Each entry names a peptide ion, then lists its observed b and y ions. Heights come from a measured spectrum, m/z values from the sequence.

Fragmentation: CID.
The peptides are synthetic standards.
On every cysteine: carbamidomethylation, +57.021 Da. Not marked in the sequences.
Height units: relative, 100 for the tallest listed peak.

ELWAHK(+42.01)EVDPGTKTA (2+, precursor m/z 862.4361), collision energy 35
319.198,2 y3;
420.245,1 y4;
429.213,2 b3;
459.232,3 y9^2;
468.732,2 b7^2;
477.267,2 y5;
500.250,3 b4;
544.285,1 y10^2;
574.320,99 y6;
624.306,7 b10^2;
637.309,6 b5;
648.333,2 y12^2;
652.817,3 b11^2;
689.346,7 y7;
703.341,2 b12^2;
741.373,5 y13^2;
767.388,1 b13^2;
788.415,5 y8;
797.915,8 y14^2;
807.415,13 b6;
817.912,9 b14^2;
917.457,3 y9;
936.457,6 b7;
1035.526,11 b8;
1087.563,4 y10;
1150.553,100 b9;
1224.622,5 y11;
1247.605,1 b10;
1295.659,1 y12;
1405.675,3 b12

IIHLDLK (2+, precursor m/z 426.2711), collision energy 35
147.113,3 y1;
227.175,9 b2;
260.197,76 y2;
313.187,32 y5^2;
364.234,8 b3;
369.729,5 y6^2;
375.224,2 y3;
477.318,1 b4;
488.308,8 y4;
592.345,100 b5;
625.367,48 y5;
705.429,3 b6;
738.451,3 y6

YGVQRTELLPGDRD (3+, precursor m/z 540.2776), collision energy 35
280.127,41 y5^2;
290.146,2 y2;
336.669,4 y6^2;
393.211,2 y7^2;
405.173,1 y3;
417.709,6 b7^2;
448.219,1 b4;
457.733,2 y8^2;
462.194,11 y4;
474.251,26 b8^2;
508.256,8 y9^2;
530.793,29 b9^2;
559.247,100 y5;
579.319,4 b10^2;
586.307,2 y10^2;
604.320,2 b5;
650.336,5 y11^2;
672.331,6 y6;
699.870,5 y12^2;
728.381,5 y13^2;
743.394,5 b13^2;
785.415,4 y7;
834.410,3 b7;
947.495,8 b8;
1060.579,13 b9

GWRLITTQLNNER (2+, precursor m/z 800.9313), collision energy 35
244.108,9 b2;
304.162,3 y2;
400.209,27 b3;
418.204,6 y3;
437.723,2 y7^2;
478.769,3 b8^2;
513.293,12 b4;
532.247,12 y4;
592.333,2 b10^2;
601.330,2 y10^2;
626.377,26 b5;
645.331,21 y5;
649.354,2 b11^2;
679.381,21 y11^2;
713.875,3 b12^2;
727.425,12 b6;
772.421,3 y12^2;
773.390,21 y6;
828.473,8 b7;
874.438,38 y7;
956.531,24 b8;
975.485,100 y8;
1069.615,20 b9;
1088.569,64 y9;
1183.658,18 b10;
1201.654,70 y10;
1297.701,9 b11;
1426.744,41 b12

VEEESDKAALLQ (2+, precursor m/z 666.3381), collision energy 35
229.118,4 b2;
260.160,24 y2;
358.161,4 b3;
373.245,9 y3;
444.282,3 y4;
480.219,4 b9^2;
487.203,8 b4;
515.319,6 y5;
536.761,21 b10^2;
552.283,15 y10^2;
574.235,4 b5;
593.304,65 b11^2;
616.804,5 y11^2;
643.414,16 y6;
689.262,6 b6;
758.441,7 y7;
817.357,6 b7;
845.473,15 y8;
888.395,7 b8;
959.432,32 b9;
974.515,8 y9;
1072.516,78 b10;
1103.558,20 y10;
1185.600,100 b11

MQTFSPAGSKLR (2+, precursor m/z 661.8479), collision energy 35
260.106,21 b2;
288.203,2 y2;
361.154,15 b3;
364.724,5 y7^2;
408.240,7 y8^2;
416.298,4 y3;
481.775,2 y9^2;
503.330,3 y4;
508.222,2 b4;
532.298,53 y10^2;
560.352,16 y5;
574.792,2 b11^2;
595.254,7 b5;
596.328,25 y11^2;
631.389,9 y6;
728.441,100 y7;
763.344,2 b7;
815.473,69 y8;
962.542,47 y9;
1035.493,2 b10;
1063.589,88 y10;
1148.577,8 b11;
1191.648,2 y11

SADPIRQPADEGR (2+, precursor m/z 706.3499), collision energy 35
232.140,4 y2;
361.183,17 y3;
526.262,1 b10^2;
569.802,100 y10^2;
619.294,1 b12^2;
627.315,2 y11^2;
640.341,1 b6;
644.300,4 y6;
768.400,1 b7;
772.358,2 y7;
1051.517,16 b10;
1180.559,4 b11

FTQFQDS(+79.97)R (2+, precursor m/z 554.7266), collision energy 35
175.119,13 y1;
249.123,32 b2;
293.105,3 y4^2;
342.117,38 y2;
366.639,5 y5^2;
377.182,24 b3;
430.669,43 y6^2;
457.144,46 y3;
481.192,28 y7^2;
524.250,50 b4;
585.203,8 y4;
652.309,19 b5;
732.271,100 y5;
767.336,32 b6;
860.330,14 y6;
934.334,2 b7;
961.378,7 y7

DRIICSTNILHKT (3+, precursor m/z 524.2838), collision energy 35
248.160,20 y2;
249.655,3 y4^2;
272.135,5 b2;
306.197,4 y5^2;
329.671,10 b5^2;
363.219,5 y6^2;
373.187,4 b6^2;
385.219,29 y3;
413.743,5 y7^2;
423.711,3 b7^2;
457.259,29 y8^2;
480.732,65 b8^2;
498.303,99 y4;
537.274,25 y9^2;
593.816,14 y10^2;
611.388,22 y5;
650.358,8 y11^2;
658.334,27 b5;
662.346,43 b11^2;
725.430,34 y6;
726.393,100 b12^2;
728.409,9 y12^2;
745.366,16 b6;
826.478,8 y7;
846.414,13 b7;
913.510,6 y8;
960.457,25 b8;
1073.541,8 y9;
1186.625,8 y10